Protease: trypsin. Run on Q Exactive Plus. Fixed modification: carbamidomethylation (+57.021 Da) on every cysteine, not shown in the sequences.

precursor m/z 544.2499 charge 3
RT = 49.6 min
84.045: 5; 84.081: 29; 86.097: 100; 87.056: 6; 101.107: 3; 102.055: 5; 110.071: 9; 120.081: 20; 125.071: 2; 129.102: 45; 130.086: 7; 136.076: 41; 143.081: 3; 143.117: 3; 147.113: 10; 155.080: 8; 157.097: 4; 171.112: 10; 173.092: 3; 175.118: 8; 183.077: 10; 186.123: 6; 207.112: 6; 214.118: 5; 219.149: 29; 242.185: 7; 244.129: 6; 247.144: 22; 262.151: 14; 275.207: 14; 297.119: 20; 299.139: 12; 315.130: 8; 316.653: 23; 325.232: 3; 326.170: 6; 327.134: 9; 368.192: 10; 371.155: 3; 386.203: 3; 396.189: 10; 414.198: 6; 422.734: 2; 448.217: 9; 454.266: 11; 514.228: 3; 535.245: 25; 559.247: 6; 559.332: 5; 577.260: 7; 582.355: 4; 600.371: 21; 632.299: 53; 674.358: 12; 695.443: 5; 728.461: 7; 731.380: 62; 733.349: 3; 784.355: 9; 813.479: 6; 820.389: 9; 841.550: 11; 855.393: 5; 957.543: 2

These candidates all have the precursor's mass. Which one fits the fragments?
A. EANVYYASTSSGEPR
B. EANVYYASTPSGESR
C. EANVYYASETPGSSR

Option: B; peptide: EANVYYASTPSGESR.

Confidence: 99%
Peak labels: 175.118 (y1); 262.151 (y2); 448.217 (y4); 535.245 (y5); 632.299 (y6); 316.653 (y6++); 733.349 (y7); 820.389 (y8); 315.130 (b3); 414.198 (b4); 577.260 (b5); 183.077 (b2-H2O); 297.119 (b3-H2O); 396.189 (b4-H2O); 559.247 (b5-H2O); 102.055 (a1); 173.092 (a2); 386.203 (a4); 371.155 (int PSGE); 84.045 (imm E-H2O); 87.056 (imm N); 136.076 (imm Y)